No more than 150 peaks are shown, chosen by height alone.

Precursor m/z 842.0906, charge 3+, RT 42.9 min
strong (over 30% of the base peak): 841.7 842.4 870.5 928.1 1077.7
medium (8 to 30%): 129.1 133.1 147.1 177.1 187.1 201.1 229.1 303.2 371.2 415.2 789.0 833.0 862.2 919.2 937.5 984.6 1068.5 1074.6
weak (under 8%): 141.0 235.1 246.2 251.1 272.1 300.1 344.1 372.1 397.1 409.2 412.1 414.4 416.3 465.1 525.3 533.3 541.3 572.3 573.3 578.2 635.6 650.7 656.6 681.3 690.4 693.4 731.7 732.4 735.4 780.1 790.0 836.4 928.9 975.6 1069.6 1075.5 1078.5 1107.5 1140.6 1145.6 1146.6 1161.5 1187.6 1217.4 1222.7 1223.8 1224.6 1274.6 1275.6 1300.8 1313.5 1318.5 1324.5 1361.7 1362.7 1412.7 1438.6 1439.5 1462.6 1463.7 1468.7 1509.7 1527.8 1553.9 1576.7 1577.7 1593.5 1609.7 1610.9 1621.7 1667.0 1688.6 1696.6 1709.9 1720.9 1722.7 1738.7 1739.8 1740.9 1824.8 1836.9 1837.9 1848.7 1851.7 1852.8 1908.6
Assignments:
147.1	y1 +K
246.2	y2 +V
303.2	y3 +G
416.3	y4 +I
572.3	y6 +GV
735.4	y7 +Y
937.5	y9 +TT
1074.6	y10 +H
1274.6	y12 +EA
1361.7	y13 +S
731.7	y14^2 +T
1576.7	y15 +N
789.0	y15^2
1739.8	y16 +Y
870.5	y16^2
928.1	y17^2 +D
984.6	y18^2 +I
1077.7	y20^2 +AD
371.2	b3 +TLR
690.4	b12^2
129.1	y1-H2O
229.1	y2-NH3
780.1	y15-H2O^2
975.6	y18-H2O^2
1068.5	y20-H2O^2
177.1	b3-H2O^2
187.1	a2
372.1	b3 13C
1075.5	y10 13C
1275.6	y12 13C
1362.7	y13 13C
1577.7	y15 13C
1740.9	y16 13C
Top hit: TLRADIDYNTSEAHTTYGVIGVK
P(correct): 99%
PTMs: none
Formula: C110H174N30O38
Calculated mass: 2523.2605 Da
Error: -4.2 ppm
Share of listed intensity explained: 47%
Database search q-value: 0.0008
Measured neutral mass: 2523.250 Da
Specificity: one end was not made by the enzyme
Stretches of unproven order: T1-R3, A4-D5, G18-V19

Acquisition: Digested with trypsin. The instrument was Orbitrap Fusion, and the fragmentation method was HCD. MS2 resolution: low (0.5 m/z tolerance).